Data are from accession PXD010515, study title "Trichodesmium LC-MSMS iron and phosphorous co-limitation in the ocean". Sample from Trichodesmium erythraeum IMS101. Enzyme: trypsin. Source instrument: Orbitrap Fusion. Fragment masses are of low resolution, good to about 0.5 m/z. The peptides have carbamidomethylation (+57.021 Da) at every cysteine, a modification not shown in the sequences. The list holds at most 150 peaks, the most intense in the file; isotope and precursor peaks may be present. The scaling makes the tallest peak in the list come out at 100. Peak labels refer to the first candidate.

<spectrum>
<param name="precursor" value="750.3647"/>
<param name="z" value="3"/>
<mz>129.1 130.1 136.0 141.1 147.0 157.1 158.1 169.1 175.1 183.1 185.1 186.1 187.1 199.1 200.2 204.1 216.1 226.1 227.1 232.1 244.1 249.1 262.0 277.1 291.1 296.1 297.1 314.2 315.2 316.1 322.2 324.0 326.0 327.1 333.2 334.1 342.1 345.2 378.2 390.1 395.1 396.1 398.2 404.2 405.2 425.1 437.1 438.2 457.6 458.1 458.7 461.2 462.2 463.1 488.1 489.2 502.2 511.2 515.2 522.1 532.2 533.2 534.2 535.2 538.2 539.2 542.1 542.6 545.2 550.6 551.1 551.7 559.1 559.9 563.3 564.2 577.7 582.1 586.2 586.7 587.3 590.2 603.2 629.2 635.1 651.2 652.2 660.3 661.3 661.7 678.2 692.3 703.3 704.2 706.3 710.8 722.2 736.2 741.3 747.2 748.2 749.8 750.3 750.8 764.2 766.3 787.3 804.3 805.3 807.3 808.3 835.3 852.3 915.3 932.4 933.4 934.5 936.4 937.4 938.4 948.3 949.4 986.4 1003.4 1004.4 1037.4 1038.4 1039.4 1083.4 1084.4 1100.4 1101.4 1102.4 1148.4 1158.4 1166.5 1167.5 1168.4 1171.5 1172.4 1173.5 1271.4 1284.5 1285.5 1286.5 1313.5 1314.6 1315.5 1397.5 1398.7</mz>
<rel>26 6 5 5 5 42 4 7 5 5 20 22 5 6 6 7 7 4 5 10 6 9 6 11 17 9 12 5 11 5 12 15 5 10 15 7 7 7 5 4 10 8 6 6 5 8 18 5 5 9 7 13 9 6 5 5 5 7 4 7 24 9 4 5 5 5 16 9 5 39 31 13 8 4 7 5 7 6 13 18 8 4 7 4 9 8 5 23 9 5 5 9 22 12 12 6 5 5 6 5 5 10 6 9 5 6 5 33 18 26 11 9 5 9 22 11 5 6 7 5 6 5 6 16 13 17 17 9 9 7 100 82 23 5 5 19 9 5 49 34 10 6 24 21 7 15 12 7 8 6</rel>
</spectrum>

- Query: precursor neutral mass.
  A neutral mass of 2248.072 Da follows from (m/z − 1.00728) × 3.

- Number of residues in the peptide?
  Residue count: 20.

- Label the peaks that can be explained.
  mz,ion
136.0,imm. Y
157.1,a2
175.1,y1
185.1,b2
232.1,y2
296.1,b3-H2O
314.2,b3
395.1,y3
511.2,b5-H2O
532.2,y4
533.2,y4 isotope
550.6,y10++
586.7,y11++
629.2,y5-NH3
703.3,y6
704.2,y6 isotope
787.3,y7-NH3
804.3,y7
805.3,y7 isotope
835.3,b7-NH3
852.3,b7
915.3,y8-NH3
932.4,y8
933.4,y8 isotope
948.3,b8-NH3
986.4,y9-NH3
1003.4,y9
1004.4,y9 isotope
1038.4,b19++
1083.4,y10-NH3
1084.4,y10-NH3 isotope
1100.4,y10
1101.4,y10 isotope
1171.5,y11
1172.4,y11 isotope
1284.5,y12
1285.5,y12 isotope

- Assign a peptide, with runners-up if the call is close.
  {"AIENTCYIIAPAQTGNHYGR": "99%"}

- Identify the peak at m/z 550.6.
  The peak at m/z 550.6 comes from y10++, that is, the last 10 residues (PAQTGNHYGR), charge 2+.

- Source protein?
  Nitrilase/cyanide hydratase and apolipoprotein N-acyltransferase (Tery_1632, Q115B6), residues 199 to 218.